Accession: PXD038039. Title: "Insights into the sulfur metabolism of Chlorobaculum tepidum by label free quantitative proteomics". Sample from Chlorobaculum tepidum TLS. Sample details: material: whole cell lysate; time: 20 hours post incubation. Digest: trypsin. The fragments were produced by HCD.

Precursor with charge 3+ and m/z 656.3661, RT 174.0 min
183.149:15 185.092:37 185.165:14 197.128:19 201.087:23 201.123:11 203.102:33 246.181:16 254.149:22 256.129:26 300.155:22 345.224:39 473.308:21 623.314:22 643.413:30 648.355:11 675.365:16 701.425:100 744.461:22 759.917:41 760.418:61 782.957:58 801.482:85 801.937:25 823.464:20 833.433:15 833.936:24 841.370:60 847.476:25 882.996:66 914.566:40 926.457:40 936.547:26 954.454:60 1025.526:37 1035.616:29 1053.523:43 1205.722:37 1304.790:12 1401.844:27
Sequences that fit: none found
Neutral mass: 1966.076 Da